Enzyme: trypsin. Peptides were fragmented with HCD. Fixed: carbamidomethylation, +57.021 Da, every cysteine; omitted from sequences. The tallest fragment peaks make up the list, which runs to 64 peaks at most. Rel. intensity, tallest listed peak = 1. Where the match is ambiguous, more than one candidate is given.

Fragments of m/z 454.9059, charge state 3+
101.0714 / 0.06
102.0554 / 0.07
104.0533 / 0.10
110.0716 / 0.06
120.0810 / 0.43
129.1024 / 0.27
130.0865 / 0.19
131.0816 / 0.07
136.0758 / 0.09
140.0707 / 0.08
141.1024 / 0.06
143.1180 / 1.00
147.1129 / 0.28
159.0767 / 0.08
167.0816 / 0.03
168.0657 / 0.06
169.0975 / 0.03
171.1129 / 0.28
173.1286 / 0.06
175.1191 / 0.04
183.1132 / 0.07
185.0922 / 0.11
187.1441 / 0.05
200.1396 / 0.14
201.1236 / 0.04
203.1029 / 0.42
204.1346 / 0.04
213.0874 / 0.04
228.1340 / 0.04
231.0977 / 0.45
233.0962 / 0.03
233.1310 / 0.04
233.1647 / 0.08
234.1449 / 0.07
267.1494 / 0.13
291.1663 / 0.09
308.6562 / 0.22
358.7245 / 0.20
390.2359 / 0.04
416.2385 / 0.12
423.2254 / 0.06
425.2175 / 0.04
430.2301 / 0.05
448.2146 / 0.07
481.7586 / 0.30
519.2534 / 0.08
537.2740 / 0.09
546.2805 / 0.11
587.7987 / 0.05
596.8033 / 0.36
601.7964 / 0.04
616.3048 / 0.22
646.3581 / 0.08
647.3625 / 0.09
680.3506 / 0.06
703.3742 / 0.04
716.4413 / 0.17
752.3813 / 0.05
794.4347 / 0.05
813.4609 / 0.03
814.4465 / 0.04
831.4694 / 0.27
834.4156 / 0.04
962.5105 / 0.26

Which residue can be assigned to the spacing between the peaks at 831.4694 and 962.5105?
The gap amounts to 131.0411; the matching residue is methionine (M) at residue mass 131.0405.

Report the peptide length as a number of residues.
Number of residues: 13.

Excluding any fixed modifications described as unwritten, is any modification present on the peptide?
Yes, this peptide has deamidation on N6.

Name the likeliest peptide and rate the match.
AVTEMN[+0.9840]GRIVGSK
Conf.: almost certain, 99%

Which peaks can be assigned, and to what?
102.0554 → E immonium
104.0533 → M immonium
129.1024 → y1-18
130.0865 → y1-17
143.1180 → a2
147.1129 → y1
171.1129 → b2
173.1286 → int. VT-28
183.1132 → int. VT-18
201.1236 → int. VT
203.1029 → int. TE-28
213.0874 → int. TE-18
231.0977 → int. TE
234.1449 → y2
291.1663 → y3
358.7245 → y7^2
390.2359 → y4
416.2385 → y8^2
481.7586 → y9^2
537.2740 → y10-18^2
546.2805 → y10^2
587.7987 → y11-18^2
596.8033 → y11^2
716.4413 → y7
813.4609 → y8-18
814.4465 → y8-17
831.4694 → y8
962.5105 → y9